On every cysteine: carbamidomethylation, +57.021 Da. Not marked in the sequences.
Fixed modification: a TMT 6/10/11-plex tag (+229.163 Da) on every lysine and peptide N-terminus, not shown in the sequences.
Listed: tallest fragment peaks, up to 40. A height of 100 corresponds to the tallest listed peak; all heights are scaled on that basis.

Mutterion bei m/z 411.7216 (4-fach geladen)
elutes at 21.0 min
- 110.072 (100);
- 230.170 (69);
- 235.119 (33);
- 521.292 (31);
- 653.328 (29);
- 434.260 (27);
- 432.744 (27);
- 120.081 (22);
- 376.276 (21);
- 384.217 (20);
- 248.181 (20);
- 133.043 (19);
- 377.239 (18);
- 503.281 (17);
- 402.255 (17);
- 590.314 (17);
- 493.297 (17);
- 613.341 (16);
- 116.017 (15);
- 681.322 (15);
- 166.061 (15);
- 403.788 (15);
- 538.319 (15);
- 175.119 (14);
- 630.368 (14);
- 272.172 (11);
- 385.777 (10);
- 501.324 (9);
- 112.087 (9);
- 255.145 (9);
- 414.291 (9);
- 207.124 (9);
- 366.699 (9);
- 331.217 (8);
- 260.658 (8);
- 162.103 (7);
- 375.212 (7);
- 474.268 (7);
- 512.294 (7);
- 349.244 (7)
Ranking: {"FGSCVPHTTRPR": "confident"}
PTMs: only the fixed ones
Formula: C68[13C]4H115N22[15N]O19S
Theoretical neutral mass: 1642.8565 Da
Mass error: +0.5 ppm
Matched intensity: 73%
Source protein: Disks large homolog 3 (DLG3, Q92796)
Residues: 652-663
Measured neutral mass: 1642.857 Da
Order not shown by the fragments: T8-R10
Ions assigned:
- 110.072 (100) H immonium;
- 230.170 (69) whole tag;
- 235.119 (33) PH internal;
- 521.292 (31) b3;
- 653.328 (29) a4;
- 434.260 (27) b2;
- 432.744 (27) y7(2+);
- 120.081 (22) F immonium;
- 376.276 (21) unassigned;
- 384.217 (20) y6(2+);
- 248.181 (20) unassigned;
- 133.043 (19) C(cam) immonium;
- 377.239 (18) b1;
- 503.281 (17) b3-H2O;
- 402.255 (17) unassigned;
- 590.314 (17) unassigned;
- 493.297 (17) a3;
- 613.341 (16) y5-NH3;
- 116.017 (15) unassigned;
- 681.322 (15) b4;
- 166.061 (15) unassigned;
- 403.788 (15) unassigned;
- 538.319 (15) unassigned;
- 175.119 (14) y1;
- 630.368 (14) y5;
- 272.172 (11) y2;
- 385.777 (10) unassigned;
- 501.324 (9) unassigned;
- 112.087 (9) R-NH3 immonium;
- 255.145 (9) y2-NH3;
- 414.291 (9) unassigned;
- 207.124 (9) PH-CO internal;
- 366.699 (9) unassigned;
- 331.217 (8) unassigned;
- 260.658 (8) unassigned;
- 162.103 (7) unassigned;
- 375.212 (7) y6-H2O(2+);
- 474.268 (7) unassigned;
- 512.294 (7) y4-NH3;
- 349.244 (7) a1

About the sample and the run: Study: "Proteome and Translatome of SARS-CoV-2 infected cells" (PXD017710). Sample source (organism): Homo sapiens. Sample details: run type: fraction series; material: cells; fraction: 8. The proteins had been digested by trypsin. The instrument in this experiment was Q Exactive HF; ions were fragmented by HCD.